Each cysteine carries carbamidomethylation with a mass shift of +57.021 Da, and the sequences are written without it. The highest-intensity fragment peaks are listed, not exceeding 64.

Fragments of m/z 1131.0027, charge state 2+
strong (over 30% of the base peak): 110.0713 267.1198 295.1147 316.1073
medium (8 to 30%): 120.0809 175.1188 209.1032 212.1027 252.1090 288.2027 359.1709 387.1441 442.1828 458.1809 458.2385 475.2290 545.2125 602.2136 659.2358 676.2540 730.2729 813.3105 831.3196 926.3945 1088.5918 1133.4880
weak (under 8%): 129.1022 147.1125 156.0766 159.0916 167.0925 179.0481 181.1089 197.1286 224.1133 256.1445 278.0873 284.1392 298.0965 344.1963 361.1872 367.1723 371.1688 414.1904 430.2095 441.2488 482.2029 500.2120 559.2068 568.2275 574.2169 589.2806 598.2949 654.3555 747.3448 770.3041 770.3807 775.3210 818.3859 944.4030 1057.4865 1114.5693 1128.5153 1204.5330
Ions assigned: y1 at 179.0481, y2 at 316.1073, y3 at 387.1441, y4 at 458.1809, y5 at 545.2125, y6 at 676.2540, y7 at 775.3210, y10 at 1133.4880, y11 at 1204.5330, b3 at 295.1147, b4 at 442.1828, b5 at 602.2136, b6 at 659.2358, b7 at 730.2729, b8 at 831.3196, b9 at 944.4030, b10 at 1057.4865, b11 at 1128.5153, y2-H2O at 298.0965, b8-H2O at 813.3105, b9-H2O at 926.3945, a3 at 267.1198, a4 at 414.1904, a5 at 574.2169, int AH-CO at 181.1089, int AH at 209.1032, int PN at 212.1027, int PNF at 359.1709, int NFV at 361.1872, int SAAH at 367.1723, int APNF at 430.2095, int PNFV at 458.2385, int PNFVM at 589.2806, H immonium at 110.0713, F immonium at 120.0809
Peptide: [Carbamyl]-GGHFCGATLIAPNFVMSAAHC - 99%
PTMs: carbamylation on the N-terminus
Molecular formula: C97H145N29O28S3
Calculated mass: 2259.9976 Da
Bonds covered: 16 of 20

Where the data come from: Sample species: Homo sapiens. Conditions of this sample: clinical group: histologically normal; time: adult; material: monocytes; extract: basic reversed-phase peptide fractionation; method: basic reversed-phase fractionation, LTQ Orbitrap Velos; fraction: 02. Fragmentation = HCD.